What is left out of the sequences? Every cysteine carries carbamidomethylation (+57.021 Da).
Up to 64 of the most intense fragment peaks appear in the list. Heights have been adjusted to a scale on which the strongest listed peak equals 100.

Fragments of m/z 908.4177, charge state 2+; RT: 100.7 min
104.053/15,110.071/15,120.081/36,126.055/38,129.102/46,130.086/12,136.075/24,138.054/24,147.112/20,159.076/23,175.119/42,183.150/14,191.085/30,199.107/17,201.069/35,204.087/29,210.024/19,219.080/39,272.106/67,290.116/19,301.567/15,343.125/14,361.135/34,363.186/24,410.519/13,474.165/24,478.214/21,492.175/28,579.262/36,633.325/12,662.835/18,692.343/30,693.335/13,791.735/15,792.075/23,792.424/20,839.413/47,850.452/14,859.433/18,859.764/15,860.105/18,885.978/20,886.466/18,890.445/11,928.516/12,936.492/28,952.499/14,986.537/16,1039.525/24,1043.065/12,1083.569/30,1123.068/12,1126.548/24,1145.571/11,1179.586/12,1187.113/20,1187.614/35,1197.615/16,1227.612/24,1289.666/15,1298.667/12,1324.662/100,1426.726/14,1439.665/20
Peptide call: MSASDPTSSIFLTDTDK
Match probability: 75%
Measured neutral mass: 1814.821 Da
Assignments: 104.05 is imm. M; 120.08 is imm. F; 129.10 is y1-H2O; 130.09 is y1-NH3; 147.11 is y1; 159.08 is internal SA; 191.09 is a2; 199.11 is internal PT; 201.07 is b2-H2O; 219.08 is b2; 272.11 is b3-H2O; 290.12 is b3; 361.14 is internal SASD; 363.19 is y3; 474.17 is b5-H2O; 478.21 is y4; 492.18 is b5; 579.26 is y5; 633.33 is internal PTSSIF; 662.84 is y12++; 692.34 is y6; 839.41 is y7; 952.50 is y8; 1039.53 is y9; 1126.55 is y10; 1227.61 is y11; 1324.66 is y12

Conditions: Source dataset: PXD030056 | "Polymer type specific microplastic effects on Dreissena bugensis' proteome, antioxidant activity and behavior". The sample is from Dreissena rostriformis bugensis. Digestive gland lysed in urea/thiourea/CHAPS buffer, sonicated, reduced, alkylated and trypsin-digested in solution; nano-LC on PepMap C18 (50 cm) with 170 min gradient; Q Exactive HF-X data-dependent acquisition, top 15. Experimental condition: material: digestive gland. Protein digestion was performed with trypsin. The mass spectrometer was Q Exactive HF-X.